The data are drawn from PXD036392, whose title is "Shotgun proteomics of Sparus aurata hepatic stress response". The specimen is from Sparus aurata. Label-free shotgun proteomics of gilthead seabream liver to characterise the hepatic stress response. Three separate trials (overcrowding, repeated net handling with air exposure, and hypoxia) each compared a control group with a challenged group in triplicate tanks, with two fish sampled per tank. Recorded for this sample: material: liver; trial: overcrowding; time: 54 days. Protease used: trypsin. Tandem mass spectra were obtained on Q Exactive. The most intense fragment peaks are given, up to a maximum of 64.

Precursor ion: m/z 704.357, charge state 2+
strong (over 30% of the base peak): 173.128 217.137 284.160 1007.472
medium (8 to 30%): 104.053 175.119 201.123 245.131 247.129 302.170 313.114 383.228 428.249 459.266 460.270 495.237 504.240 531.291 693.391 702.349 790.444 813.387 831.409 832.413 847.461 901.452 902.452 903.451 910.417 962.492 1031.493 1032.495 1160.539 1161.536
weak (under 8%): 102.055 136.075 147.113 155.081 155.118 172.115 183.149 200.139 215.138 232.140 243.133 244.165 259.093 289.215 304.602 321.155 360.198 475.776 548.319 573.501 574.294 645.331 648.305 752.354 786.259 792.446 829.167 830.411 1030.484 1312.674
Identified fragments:
mz,ion
155.081,PG internal
173.128,a2
175.119,y1
201.123,b2
215.138,IT internal
284.160,b3-H2O
302.170,b3
383.228,b4-H2O
495.237,y10-H2O 2+
504.240,y10 2+
752.354,y7
910.417,y9
1007.472,y10
Proposed peptides:
  SITVPGTSSSTSQR | almost certain
Molecular formula: C56H98N18O24 | Calculated monoisotopic mass: 1406.7001 Da | Share of listed intensity explained: 42% | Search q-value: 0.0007 | Taxon: Sparus aurata